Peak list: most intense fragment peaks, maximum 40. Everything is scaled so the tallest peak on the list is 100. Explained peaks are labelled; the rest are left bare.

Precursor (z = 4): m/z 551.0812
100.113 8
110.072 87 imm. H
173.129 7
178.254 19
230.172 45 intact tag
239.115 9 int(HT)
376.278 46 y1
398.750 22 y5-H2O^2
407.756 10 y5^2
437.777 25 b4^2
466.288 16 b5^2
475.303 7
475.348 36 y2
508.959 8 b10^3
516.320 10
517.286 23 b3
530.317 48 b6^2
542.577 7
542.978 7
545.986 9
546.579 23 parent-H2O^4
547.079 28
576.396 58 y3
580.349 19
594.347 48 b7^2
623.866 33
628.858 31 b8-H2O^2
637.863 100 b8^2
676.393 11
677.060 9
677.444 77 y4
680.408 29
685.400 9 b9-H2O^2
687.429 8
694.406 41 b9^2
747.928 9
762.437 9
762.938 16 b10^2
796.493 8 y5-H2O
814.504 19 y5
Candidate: [TMT6plex]-ATDK[TMT6plex]GQQSIHTTVK[TMT6plex] - 0.99
Mods: a TMT 6/10/11-plex tag on the N-terminus, a TMT 6/10/11-plex tag on K4 and a TMT 6/10/11-plex tag on K14
Elemental formula: C87[13C]12H168N23[15N]3O29
Calculated mass: 2200.2784 Da
Matched intensity: 78%
Cleavages seen: 11 of 13
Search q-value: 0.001
From protein: Methyl-accepting chemotaxis sensory transducer with Cache sensor (Dhaf_0079, B8FY43)
Location: 365-378
Taxon: Desulfitobacterium hafniense
Measured neutral mass: 2200.296 Da
Order taken from the database: A1-D3

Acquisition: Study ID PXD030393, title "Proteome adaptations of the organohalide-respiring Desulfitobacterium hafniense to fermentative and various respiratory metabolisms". Organism: Desulfitobacterium hafniense DCB-2. Recorded for this sample: strain: DCB-2; material: cells; extract: OFF-Gel peptide fraction; fraction: 11. Protease: trypsin. The measurements used Orbitrap Fusion Lumos as the mass spectrometer and HCD for fragmentation.